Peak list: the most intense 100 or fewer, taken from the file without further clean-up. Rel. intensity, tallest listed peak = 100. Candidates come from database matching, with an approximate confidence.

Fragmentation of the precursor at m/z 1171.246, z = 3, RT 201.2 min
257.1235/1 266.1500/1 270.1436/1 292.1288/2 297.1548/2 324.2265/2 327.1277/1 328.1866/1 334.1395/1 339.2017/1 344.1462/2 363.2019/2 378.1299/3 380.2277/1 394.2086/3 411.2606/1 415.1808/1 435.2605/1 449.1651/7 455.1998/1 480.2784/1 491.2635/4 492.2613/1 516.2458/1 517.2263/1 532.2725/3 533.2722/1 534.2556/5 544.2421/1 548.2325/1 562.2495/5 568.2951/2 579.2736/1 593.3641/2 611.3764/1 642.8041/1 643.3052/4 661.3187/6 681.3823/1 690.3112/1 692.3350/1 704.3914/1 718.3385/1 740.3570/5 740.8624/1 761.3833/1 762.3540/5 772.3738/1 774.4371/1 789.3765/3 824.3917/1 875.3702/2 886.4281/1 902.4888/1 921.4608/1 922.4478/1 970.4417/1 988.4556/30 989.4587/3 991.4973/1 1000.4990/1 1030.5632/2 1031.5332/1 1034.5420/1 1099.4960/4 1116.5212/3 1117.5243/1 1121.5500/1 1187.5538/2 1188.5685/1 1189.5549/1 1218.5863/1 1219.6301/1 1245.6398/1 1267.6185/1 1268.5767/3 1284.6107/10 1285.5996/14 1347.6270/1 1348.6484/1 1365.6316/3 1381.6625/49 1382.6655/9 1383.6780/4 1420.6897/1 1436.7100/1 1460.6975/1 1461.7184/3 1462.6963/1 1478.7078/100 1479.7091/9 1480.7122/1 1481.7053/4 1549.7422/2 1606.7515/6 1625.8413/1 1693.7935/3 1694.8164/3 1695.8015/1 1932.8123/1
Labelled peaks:
y13	1478.71
y12	1381.66
y8	988.46
y11	1284.61
y13 13C	1479.71
y12 13C	1382.67
b4	449.17
y15	1606.75
b6	661.32
b5	562.25
y6	762.35
a5	534.26
int PPPAQ	491.26
y12 13C2	1383.68
y9-NH3	1099.50
b6-H2O	643.31
y4	532.27
y16	1693.79
y9	1116.52
b7	789.38
int PPAQ	394.21
int FDD	378.13
y8 13C	989.46
int DDI	344.15
int PAQ	297.15
int PII	324.23
y10	1187.55
int APPP	363.20
int YQ	292.13
y14	1549.74
b5-H2O	544.24
y13 13C2	1480.71
b3	334.14
int LYQQ	533.27
y9 13C	1117.52
int APP	266.15
a7	761.38
int QQ	257.12
y11++	642.80
y13-H2O	1460.70
b8	886.43
int PIIS	411.26
int DIV	328.19
int QPI	339.20
int PIISSL	611.38
y8-H2O	970.44
Best hit: AFDDIVQPIISSLYQQSGAPPPAQPETERDEL
ID confidence: 0.98
Alternatives: none found
Modifications: none
Explained intensity: 79%
Backbone bonds with an ion: 17 of 31
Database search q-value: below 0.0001
Organism: Schistosoma mansoni
Order not shown by the fragments: A1-D3, I9-Q16, P25-E26, T27-E28, R29-L32

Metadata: The sample was obtained from Schistosoma mansoni. Conditions of this sample: material: male posterior third (back end); time: adult, 45 days after mouse infection; sex: male. Protease for the digest: trypsin.